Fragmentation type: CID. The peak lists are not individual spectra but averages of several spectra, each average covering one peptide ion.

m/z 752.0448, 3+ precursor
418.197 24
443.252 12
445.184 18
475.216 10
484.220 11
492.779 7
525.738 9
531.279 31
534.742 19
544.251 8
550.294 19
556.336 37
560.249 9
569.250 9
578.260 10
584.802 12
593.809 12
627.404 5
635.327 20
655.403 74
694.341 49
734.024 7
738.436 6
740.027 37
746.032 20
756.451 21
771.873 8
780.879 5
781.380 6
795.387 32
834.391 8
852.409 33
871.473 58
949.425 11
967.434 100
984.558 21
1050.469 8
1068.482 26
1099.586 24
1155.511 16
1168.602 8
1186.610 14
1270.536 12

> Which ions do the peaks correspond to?
418.197  y3 +NER
531.279  y4 +I
694.341  y5 +Y
795.387  y6 +T
852.409  y7 +G
967.434  y8 +N[Deamidated]
484.220  y8(2+)
1068.482  y9 +T
534.742  y9(2+)
1155.511  y10 +S
578.260  y10(2+)
1270.536  y11 +D
443.252  b5
556.336  b6 +L
655.403  b7 +V
756.451  b8 +T
871.473  b9 +D
984.558  b10 +L
492.779  b10(2+)
1099.586  b11 +D
550.294  b11(2+)
1186.610  b12 +S
593.809  b12(2+)
780.879  b16(2+)
834.391  y7-H2O
949.425  y8-H2O
475.216  y8-H2O(2+)
1050.469  y9-H2O
525.738  y9-H2O(2+)
569.250  y10-H2O(2+)
738.436  b8-H2O
1168.602  b12-H2O
584.802  b12-H2O(2+)
635.327  b13-H2O(2+)
771.873  b16-H2O(2+)
627.404  a7
746.032  parent-H2O(3+)
445.184  TDLD internal
781.380  b16(2+)+i

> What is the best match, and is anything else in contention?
{"KGGSLLVTDLDSTN[Deamidated]GTYINER": "99%"}

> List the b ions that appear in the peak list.
b5, b6, b7, b8, b9, b10, b11, b12 and b16.

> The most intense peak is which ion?
mz=967.434; ion=y8; description=the last 8 residues (NGTYINER), charge 1+